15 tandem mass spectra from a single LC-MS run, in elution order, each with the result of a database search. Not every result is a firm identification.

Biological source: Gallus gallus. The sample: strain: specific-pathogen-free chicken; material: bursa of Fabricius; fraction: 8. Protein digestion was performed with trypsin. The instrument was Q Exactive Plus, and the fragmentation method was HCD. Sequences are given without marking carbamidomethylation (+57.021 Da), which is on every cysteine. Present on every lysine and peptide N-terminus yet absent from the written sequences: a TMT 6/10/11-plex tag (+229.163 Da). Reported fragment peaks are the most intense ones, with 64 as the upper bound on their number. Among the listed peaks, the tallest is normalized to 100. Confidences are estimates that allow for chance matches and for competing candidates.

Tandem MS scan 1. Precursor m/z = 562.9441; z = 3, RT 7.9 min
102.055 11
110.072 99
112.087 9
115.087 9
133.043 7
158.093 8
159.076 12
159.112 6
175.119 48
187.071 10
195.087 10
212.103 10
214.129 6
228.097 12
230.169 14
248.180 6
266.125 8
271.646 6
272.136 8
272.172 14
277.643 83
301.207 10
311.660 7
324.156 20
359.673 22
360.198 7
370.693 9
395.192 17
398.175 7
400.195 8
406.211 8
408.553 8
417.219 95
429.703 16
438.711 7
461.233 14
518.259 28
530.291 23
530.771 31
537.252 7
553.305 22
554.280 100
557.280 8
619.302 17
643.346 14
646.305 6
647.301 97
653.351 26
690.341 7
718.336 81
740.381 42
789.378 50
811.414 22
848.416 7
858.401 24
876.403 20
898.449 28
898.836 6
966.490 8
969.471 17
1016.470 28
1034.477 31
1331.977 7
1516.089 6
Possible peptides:
  ACGEAASASVHGANR (prob. 99%)
Error: -0.1 ppm | Taxon: Gallus gallus
Fragment matches: 102.055 imm E, 110.072 imm H, 112.087 imm R-NH3, 133.043 imm C(cam), 158.093 y1-NH3, 159.076 internal AS, 175.119 y1, 187.071 internal GE, 195.087 internal HG, 230.169 cleaved tag, 266.125 internal HGA, 272.136 y2-NH3, 277.643 y5++, 301.207 b1, 360.198 y3, 370.693 y7++, 400.195 y4-NH3, 406.211 y8++, 417.219 y4, 461.233 b2, 518.259 b3, 537.252 y5-NH3, 554.280 y5, 619.302 a4, 647.301 b4, 653.351 y6, 690.341 a5, 718.336 b5, 740.381 y7, 789.378 b6, 811.414 y8, 848.416 a7, 858.401 b7-H2O, 876.403 b7, 898.449 y9, 1016.470 b9-H2O, 1034.477 b9

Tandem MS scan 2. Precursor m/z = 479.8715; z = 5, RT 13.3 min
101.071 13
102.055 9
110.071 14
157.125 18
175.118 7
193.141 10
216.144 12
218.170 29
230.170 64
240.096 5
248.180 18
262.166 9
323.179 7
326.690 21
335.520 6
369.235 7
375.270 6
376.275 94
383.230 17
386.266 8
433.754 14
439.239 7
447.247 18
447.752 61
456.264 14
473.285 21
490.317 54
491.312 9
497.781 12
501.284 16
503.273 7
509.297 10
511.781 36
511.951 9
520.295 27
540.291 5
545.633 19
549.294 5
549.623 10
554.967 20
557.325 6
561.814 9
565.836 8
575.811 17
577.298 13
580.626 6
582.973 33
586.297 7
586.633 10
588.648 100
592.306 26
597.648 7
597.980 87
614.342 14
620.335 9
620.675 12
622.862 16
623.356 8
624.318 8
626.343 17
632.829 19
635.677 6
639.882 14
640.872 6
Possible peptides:
  RHELEQQNIREELNK at M+1 (prob. 99%)
Taxon: Gallus gallus
Fragment matches: 101.071 imm Q, 102.055 imm E, 110.071 imm H, 175.118 b2+++, 230.170 cleaved tag, 262.166 b2++, 326.690 b3++, 376.275 y1, 383.230 b4++, 386.266 b1, 439.239 b5-NH3++, 447.752 b5++, 473.285 y2-NH3, 490.317 y2, 503.273 b6-NH3++, 509.297 y6++, 511.781 b6++, 511.951 b10+++, 554.967 b11+++, 557.325 y7-NH3++, 565.836 y7++, 575.811 b7++, 597.980 b12+++, 614.342 y8-NH3++, 622.862 y8++, 624.318 b8-NH3++, 632.829 b8++, 635.677 b13+++

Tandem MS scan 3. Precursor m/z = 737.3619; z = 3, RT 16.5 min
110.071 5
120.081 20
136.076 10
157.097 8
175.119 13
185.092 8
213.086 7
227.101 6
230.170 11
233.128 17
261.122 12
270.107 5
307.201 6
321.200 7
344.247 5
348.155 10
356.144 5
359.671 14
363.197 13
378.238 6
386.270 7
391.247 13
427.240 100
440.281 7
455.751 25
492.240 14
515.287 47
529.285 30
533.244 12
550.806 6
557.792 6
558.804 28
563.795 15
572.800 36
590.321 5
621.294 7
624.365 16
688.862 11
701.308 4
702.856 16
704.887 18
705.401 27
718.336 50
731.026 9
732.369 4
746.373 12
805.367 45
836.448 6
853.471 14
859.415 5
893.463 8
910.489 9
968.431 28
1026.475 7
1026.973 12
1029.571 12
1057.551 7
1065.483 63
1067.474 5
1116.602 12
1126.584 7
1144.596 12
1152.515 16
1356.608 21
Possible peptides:
  RAPSPDGFSPYSPEETSR at M+1 (prob. 99%)
Taxon: Gallus gallus
Fragment matches: 120.081 imm F, 136.076 imm Y, 157.097 internal PS-CO, 175.119 y1, 185.092 internal PS, 213.086 internal PD, 227.101 internal PE, 230.170 cleaved tag, 233.128 internal PY-CO, 261.122 internal PY, 270.107 internal PDG, 321.200 b4++, 348.155 internal SPY, 356.144 internal PEE, 359.671 y6++, 363.197 y3, 386.270 b1, 427.240 b6++, 440.281 b2-NH3, 455.751 b7++, 492.240 y4, 529.285 b8++, 533.244 y9++, 563.795 b9-H2O++, 572.800 b9++, 624.365 b4-NH3, 701.308 y6-NH3, 702.856 b11++, 718.336 y6, 731.026 p-H2O+++, 746.373 b12++, 805.367 y7, 836.448 b6-NH3, 853.471 b6, 859.415 b14++, 893.463 b7-NH3, 910.489 b7, 968.431 y8, 1029.571 a8, 1057.551 b8, 1065.483 y9, 1116.602 a9, 1126.584 b9-H2O, 1144.596 b9, 1152.515 y10, 1356.608 y12

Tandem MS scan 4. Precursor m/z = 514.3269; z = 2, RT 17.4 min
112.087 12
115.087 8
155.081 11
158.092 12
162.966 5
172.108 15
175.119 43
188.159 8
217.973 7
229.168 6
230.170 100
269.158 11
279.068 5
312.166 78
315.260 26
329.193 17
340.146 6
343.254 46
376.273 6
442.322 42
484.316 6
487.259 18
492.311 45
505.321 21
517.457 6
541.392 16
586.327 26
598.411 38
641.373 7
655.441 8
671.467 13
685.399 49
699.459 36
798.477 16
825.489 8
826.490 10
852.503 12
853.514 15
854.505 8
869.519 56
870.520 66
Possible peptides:
  IVVGTPGR (prob. 99%)
Error: +0.4 ppm
Fragment matches: 112.087 imm R-NH3, 155.081 internal PG, 158.092 y1-NH3, 175.119 y1, 230.170 cleaved tag, 312.166 y3-NH3, 315.260 a1, 329.193 y3, 343.254 b1, 442.322 b2, 487.259 y5, 505.321 p-H2O++, 541.392 b3, 586.327 y6, 598.411 b4, 671.467 a5, 685.399 y7, 699.459 b5

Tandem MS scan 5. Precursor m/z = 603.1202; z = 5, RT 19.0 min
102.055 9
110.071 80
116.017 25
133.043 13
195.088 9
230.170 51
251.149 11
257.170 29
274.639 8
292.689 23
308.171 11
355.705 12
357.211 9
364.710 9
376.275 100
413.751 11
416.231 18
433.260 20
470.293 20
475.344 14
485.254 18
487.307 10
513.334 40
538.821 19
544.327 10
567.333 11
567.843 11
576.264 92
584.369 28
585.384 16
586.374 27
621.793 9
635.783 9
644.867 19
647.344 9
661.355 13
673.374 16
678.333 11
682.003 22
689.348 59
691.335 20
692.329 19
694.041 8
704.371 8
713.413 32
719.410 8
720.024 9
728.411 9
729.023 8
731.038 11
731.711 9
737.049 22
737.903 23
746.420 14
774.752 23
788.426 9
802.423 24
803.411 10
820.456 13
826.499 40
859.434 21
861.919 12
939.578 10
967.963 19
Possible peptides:
  DACIIEKGEENCGHLIEAHK at M+1 (prob. 99%)
Taxon: Gallus gallus
Fragment matches: 102.055 imm E, 110.071 imm H, 133.043 imm C(cam), 195.088 internal GH, 230.170 cleaved tag, 251.149 internal HL, 257.170 y2++, 292.689 y3++, 308.171 internal GHL, 357.211 y4++, 376.275 y1, 413.751 y5++, 416.231 b2, 470.293 y6++, 487.307 internal EK, 513.334 y2, 538.821 y7++, 544.327 internal EKG, 567.333 y8++, 576.264 b3, 584.369 y3, 644.867 b7++, 647.344 y9++, 661.355 a4, 673.374 b8++, 689.348 b4, 691.335 b14+++, 694.041 y14+++, 704.371 y10++, 713.413 y4, 729.023 b15+++, 737.049 y15+++, 737.903 b9++, 774.752 y16+++, 802.423 b5, 826.499 y5, 859.434 b11++, 861.919 y13++, 939.578 y6, 967.963 b13++

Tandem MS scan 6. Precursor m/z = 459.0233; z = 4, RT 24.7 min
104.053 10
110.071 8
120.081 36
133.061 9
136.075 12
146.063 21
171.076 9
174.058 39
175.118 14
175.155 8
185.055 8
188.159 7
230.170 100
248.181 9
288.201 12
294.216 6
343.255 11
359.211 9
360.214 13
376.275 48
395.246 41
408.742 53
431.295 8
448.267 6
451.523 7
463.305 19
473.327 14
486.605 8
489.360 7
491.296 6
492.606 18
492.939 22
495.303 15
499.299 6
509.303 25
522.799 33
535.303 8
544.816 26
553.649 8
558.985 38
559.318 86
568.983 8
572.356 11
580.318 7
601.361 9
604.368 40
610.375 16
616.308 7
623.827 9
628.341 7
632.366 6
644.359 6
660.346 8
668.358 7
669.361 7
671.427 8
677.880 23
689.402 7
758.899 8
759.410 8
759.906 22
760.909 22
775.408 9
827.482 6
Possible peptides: unassigned

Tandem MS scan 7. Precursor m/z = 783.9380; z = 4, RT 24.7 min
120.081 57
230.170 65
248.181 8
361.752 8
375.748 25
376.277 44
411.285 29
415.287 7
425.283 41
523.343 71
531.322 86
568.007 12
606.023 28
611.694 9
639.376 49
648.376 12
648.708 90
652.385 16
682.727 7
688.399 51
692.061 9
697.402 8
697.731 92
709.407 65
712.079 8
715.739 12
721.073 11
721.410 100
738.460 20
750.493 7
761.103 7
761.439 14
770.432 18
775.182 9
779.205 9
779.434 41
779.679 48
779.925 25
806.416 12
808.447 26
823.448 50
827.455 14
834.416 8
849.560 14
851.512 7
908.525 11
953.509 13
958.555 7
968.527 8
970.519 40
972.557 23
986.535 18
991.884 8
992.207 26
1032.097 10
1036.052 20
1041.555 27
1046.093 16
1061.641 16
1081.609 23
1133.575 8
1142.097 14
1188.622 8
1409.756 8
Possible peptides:
  YKVPDGKPENQFAFNGEFK at M+1 (prob. 99%)
Fragment matches: 120.081 imm F, 230.170 cleaved tag, 375.748 b2++, 376.277 y1, 415.287 internal GK, 425.283 b3++, 523.343 y2, 531.322 b5++, 568.007 b9+++, 606.023 b10+++, 648.708 b11+++, 652.385 y3, 697.731 b12+++, 709.407 y4, 721.410 b13+++, 738.460 b7++, 750.493 b2, 770.432 b14+++, 779.434 p-NH3++++, 779.679 p-NH3++++ iso1, 779.925 p-NH3++++ iso2, 806.416 y5-NH3, 808.447 b15+++, 823.448 y5, 827.455 b16+++, 849.560 b3, 851.512 b9++, 908.525 b10++, 970.519 y6, 972.557 b11++, 1036.052 y14++, 1041.555 y7, 1046.093 b12++, 1061.641 b5, 1081.609 b13++, 1133.575 y16-NH3++, 1142.097 y16++, 1188.622 y8

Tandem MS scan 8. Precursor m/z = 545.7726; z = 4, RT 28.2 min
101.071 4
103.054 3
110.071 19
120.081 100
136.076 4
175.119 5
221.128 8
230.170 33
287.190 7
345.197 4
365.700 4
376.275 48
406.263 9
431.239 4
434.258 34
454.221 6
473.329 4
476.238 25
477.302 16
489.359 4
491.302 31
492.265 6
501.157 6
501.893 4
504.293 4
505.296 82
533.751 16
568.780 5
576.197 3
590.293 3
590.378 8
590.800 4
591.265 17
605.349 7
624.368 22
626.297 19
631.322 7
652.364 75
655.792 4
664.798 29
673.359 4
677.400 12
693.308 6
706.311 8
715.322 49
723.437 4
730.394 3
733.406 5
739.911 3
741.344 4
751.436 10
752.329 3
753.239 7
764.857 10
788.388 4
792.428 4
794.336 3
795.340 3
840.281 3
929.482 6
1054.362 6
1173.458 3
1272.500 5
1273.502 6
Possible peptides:
  GFAFVTFDDHDSVDK with a sodium ion in place of a proton (+21.982 Da) (unlocalised) (prob. 90%)
Fragment matches: 110.071 imm H, 120.081 imm F, 230.170 cleaved tag, 287.190 b1, 376.275 y1, 406.263 a2, 434.258 b2, 477.302 a3, 491.302 y2, 501.157 internal TFDD(na), 505.296 b3, 533.751 y7++, 591.265 y8++, 624.368 a4, 652.364 b4, 655.792 y9-H2O++, 664.798 y9++, 677.400 y4, 706.311 y10-H2O++, 715.322 y10++, 723.437 a5, 751.436 b5, 764.857 y11++, 792.428 y5, 929.482 y6

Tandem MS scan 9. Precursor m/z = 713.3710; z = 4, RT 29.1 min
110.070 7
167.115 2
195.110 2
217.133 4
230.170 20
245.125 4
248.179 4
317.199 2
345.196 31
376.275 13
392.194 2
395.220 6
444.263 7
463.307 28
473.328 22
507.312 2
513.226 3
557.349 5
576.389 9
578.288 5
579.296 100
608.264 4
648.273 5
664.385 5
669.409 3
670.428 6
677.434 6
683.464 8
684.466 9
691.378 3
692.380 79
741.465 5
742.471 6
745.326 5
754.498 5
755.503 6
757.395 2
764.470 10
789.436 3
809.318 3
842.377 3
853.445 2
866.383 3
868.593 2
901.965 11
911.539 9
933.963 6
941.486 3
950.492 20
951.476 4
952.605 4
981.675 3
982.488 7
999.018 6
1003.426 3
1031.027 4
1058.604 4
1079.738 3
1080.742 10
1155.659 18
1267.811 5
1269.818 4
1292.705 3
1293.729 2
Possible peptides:
  SFDIPPPPM(ox)QSDHPFFSTISK at M+1 (prob. 85%)
  SFDIPPPP(ox)MQSDHPFFSTISK at M+1 (prob. 10%)
Same sequence; the site is what is uncertain.
Taxon: Gallus gallus
Fragment matches for the first candidate: 110.070 imm H, 167.115 internal PP-CO, 195.110 internal PP, 217.133 internal PF-CO, 230.170 cleaved tag, 245.125 internal PF, 317.199 b1, 376.275 y1, 392.194 internal PFF, 463.307 y2, 576.389 y3, 579.296 b3, 664.385 a4, 677.434 y4, 692.380 b4, 764.470 y5, 789.436 b5, 901.965 y14-CH4SO++, 911.539 y6, 933.963 y14++, 950.492 p+++, 982.488 y15++, 999.018 y16-CH4SO++, 1031.027 y16++, 1058.604 y7, 1155.659 y8, 1292.705 y9

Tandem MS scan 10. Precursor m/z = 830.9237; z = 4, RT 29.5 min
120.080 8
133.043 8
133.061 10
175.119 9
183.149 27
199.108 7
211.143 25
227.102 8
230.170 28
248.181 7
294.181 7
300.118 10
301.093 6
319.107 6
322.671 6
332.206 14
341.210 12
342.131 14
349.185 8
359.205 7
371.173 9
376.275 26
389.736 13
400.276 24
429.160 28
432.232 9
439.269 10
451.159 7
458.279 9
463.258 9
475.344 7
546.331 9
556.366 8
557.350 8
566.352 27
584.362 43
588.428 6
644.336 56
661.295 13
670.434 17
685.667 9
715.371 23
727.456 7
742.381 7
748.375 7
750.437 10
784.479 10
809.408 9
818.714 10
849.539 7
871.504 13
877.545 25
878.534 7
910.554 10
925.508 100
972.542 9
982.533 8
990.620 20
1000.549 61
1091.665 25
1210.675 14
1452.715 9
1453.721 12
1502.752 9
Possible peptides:
  GLPSPPVLTPEDSCSTPSDEVPLAPSTPSR at M+1 (prob. 90%)
Taxon: Gallus gallus
Fragment matches: 133.043 imm C(cam), 175.119 y1, 230.170 cleaved tag, 294.181 internal PPV, 300.118 internal PSD, 322.671 y6++, 342.131 internal PED, 349.185 y7-H2O++, 359.205 y3, 400.276 b2, 429.160 internal PEDS, 463.258 y9++, 556.366 a4, 566.352 b4-H2O, 584.362 b4, 644.336 y6, 715.371 y7, 849.539 a7, 877.545 b7, 925.508 y9, 990.620 b8, 1091.665 b9, 1452.715 y14, 1453.721 y14 iso1

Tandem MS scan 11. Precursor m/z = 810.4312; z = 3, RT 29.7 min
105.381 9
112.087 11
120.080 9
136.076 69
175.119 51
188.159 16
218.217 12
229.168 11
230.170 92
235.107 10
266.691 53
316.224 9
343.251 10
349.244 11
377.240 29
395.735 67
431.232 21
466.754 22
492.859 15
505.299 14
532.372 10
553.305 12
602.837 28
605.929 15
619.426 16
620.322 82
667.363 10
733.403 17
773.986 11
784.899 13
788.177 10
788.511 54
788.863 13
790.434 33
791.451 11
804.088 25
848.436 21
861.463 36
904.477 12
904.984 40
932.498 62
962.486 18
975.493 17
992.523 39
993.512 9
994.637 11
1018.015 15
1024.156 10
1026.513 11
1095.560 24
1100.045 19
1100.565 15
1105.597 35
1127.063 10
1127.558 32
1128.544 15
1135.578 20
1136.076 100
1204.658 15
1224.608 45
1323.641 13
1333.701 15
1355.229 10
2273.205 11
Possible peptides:
  FQDLGAAYEVLSDEEKR at M+1 (prob. 99%)
Taxon: Gallus gallus
Fragment matches: 112.087 imm R-NH3, 120.080 imm F, 136.076 imm Y, 175.119 y1, 230.170 cleaved tag, 235.107 internal AY, 266.691 y2++, 349.244 a1, 377.240 b1, 395.735 y4++, 505.299 b2, 532.372 y2, 553.305 y7++, 602.837 y8++, 620.322 b3, 667.363 y9++, 733.403 b4, 790.434 b5, 804.088 p-H2O+++, 848.436 y13++, 861.463 b6, 904.984 y14++, 932.498 b7, 962.486 y15++, 975.493 y6-NH3, 992.523 y6, 1018.015 y16-NH3++, 1026.513 y16++, 1095.560 b8, 1105.597 y7, 1204.658 y8, 1224.608 b9, 1333.701 y9

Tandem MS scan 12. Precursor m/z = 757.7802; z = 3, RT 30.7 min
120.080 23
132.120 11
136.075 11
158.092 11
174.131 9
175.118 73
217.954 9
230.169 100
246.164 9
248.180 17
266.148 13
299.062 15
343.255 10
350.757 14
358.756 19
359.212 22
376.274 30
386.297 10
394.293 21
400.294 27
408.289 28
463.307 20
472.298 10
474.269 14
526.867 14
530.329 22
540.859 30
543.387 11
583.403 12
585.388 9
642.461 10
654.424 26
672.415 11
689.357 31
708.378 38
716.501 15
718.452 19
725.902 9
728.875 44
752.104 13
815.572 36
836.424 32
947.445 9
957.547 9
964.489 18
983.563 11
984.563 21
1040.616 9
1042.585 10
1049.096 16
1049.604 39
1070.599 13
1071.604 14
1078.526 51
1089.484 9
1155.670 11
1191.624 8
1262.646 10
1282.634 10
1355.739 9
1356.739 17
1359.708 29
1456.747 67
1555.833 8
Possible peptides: not identified

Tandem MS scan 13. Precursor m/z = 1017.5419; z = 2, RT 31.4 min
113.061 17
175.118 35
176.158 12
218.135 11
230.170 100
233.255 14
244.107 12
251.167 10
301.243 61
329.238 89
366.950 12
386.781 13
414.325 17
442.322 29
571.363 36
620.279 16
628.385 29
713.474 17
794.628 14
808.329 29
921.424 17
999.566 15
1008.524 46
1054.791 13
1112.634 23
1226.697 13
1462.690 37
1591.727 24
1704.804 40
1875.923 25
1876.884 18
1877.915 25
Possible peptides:
  VIEGLNSGLLGMCVGER at M+1 (prob. 99%)
Taxon: Gallus gallus
Fragment matches: 175.118 y1, 230.170 cleaved tag, 301.243 a1, 329.238 b1, 414.325 a2, 442.322 b2, 571.363 b3, 620.279 y5, 628.385 b4, 808.329 y7, 921.424 y8, 999.566 b8, 1008.524 p-NH3++, 1112.634 b9, 1462.690 y14, 1591.727 y15

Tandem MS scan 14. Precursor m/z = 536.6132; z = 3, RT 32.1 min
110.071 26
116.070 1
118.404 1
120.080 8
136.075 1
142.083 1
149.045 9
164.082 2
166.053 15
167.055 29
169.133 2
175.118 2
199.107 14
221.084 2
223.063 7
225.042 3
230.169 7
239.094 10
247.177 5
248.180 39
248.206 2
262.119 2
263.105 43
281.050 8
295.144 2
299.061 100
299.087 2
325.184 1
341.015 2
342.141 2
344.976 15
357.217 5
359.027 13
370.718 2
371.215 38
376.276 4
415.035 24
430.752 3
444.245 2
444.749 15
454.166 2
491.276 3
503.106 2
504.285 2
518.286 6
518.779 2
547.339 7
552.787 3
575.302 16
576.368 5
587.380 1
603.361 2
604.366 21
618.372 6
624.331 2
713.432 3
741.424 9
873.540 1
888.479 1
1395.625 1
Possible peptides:
  FGGLHFFNPVPM(ox) (prob. 98%)
Error: +0.5 ppm | Taxon: Gallus gallus
Fragment matches: 110.071 imm H, 120.080 imm F, 166.053 y1, 199.107 y2-CH4SO, 230.169 cleaved tag, 263.105 y2, 371.215 b5++, 444.749 b6++, 491.276 b3, 518.286 b7++, 575.302 b8++, 576.368 a4, 604.366 b4, 713.432 a5, 741.424 b5, 888.479 b6

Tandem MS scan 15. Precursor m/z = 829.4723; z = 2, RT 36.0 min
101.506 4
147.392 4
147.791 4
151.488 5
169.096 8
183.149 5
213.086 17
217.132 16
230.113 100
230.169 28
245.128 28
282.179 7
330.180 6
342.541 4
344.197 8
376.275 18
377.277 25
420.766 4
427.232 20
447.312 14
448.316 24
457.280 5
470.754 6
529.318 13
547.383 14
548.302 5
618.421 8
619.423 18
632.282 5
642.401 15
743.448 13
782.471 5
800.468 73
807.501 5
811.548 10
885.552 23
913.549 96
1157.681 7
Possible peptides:
  VAELTGLPFVTAPN (prob. 99%)
Error: +0.7 ppm | Taxon: Gallus gallus
Fragment matches: 169.096 internal AP, 213.086 y2-NH3, 217.132 internal PF-CO, 230.113 y2, 230.169 cleaved tag, 245.128 internal PF, 344.197 internal PFV, 457.280 internal LPFV, 529.318 b3, 642.401 b4, 743.448 b5, 800.468 b6, 913.549 b7, 1157.681 b9